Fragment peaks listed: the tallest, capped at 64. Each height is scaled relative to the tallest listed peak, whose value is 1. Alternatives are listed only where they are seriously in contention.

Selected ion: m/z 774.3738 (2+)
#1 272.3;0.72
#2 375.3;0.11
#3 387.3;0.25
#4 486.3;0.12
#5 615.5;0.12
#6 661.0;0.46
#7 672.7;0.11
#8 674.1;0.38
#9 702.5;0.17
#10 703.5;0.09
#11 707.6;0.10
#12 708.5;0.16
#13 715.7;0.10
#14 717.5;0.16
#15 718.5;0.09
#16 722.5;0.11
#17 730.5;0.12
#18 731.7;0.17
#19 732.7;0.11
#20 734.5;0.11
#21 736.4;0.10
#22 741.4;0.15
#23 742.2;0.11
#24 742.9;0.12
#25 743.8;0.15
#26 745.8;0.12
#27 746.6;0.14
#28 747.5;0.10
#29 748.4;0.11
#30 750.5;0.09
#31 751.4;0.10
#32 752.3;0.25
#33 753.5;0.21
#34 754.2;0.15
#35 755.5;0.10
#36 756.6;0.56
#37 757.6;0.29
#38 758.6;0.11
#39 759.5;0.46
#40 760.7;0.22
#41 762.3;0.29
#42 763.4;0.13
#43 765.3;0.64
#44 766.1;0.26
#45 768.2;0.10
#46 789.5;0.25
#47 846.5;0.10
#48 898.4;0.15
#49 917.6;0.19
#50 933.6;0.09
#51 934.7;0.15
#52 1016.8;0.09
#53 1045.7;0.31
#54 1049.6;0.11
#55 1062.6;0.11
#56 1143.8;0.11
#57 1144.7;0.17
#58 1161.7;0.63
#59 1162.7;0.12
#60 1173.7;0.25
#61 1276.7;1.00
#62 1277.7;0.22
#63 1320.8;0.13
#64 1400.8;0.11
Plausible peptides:
  NLFQQQSSEVDPR (near certain)
Formula: C65H102N20O24; Monoisotopic mass: 1546.7376 Da; Cleavages seen: 11 of 12; Species: Mus musculus
Explained peaks:
272.3 y2
387.3 y3
615.5 y5
702.5 y6
789.5 y7
917.6 y8
1045.7 y9
1173.7 y10
1320.8 y11
661.0 y11++
717.5 y12++
375.3 b3
759.5 b6
846.5 b7
933.6 b8
1062.6 b9
1161.7 b10
1276.7 b11
1144.7 b10-NH3
486.3 b4-NH3 or y4
765.3 p-H2O++
703.5 y6 isotope
1162.7 b10 isotope
1277.7 b11 isotope

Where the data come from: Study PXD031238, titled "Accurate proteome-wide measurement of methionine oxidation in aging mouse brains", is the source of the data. The sample was prepared from Mus musculus. The sample: strain: C57BL/6; material: brain cortex. Peptides were produced with trypsin as the protease. Acquisition: CID on Orbitrap Fusion Lumos. Fragment masses are of low resolution, good to about 0.5 m/z.